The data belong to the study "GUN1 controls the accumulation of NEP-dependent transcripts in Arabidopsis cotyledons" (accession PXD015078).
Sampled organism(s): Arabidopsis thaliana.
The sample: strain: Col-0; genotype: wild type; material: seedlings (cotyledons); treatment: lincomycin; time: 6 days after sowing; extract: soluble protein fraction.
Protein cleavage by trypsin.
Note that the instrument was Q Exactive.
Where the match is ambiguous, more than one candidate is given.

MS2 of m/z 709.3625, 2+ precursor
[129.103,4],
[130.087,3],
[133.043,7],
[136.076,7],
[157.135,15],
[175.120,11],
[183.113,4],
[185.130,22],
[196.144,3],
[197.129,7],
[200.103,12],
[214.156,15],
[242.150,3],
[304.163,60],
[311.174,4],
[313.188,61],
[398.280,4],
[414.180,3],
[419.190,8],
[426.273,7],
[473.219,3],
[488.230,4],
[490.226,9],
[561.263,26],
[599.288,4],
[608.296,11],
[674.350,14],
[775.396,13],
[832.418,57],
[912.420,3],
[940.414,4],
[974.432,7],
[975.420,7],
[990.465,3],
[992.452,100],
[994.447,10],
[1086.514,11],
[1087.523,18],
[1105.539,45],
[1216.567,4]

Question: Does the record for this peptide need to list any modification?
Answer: Yes, modified as follows: carbamidomethylation on C5.

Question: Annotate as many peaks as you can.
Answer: 175.120 [y1 +R], 304.163 [y2 +E], 419.190 [y3 +D], 490.226 [y4 +A], 561.263 [y5 +A], 674.350 [y6 +I], 775.396 [y7 +T], 832.418 [y8 +G], 992.452 [y9 +C(+57.02)], 1105.539 [y10 +I], 185.130 [b2 +LA], 313.188 [b3 +Q], 426.273 [b4 +I], 974.432 [y9-H2O], 975.420 [y9-NH3], 1087.523 [y10-H2O], 1216.567 [y11-NH3], 608.296 [y11-H2O(2+)], 157.135 [a2], 398.280 [a4], 200.103 [int(AQ)], 214.156 [int(QI-CO)], 242.150 [int(QI)], 473.219 [int(AQIC(+57.02))], 133.043 [Imm-C(cam)]

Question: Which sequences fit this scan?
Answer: {"LAQIC(+57.02)GTIAADER": "almost certain"}

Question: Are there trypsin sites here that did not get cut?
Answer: None present.

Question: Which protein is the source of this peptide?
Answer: Stearoyl-[acyl-carrier-protein] 9-desaturase 5, chloroplastic (S-ACP-DES5, Q9M879), residues 250 to 262; it is shared, with other genes numbering 2.

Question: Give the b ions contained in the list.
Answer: b2, b3 and b4.

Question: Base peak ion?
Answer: The identity of the m/z 992.452 peak is y9: the last 9 residues (CGTIAADER), charge 1+.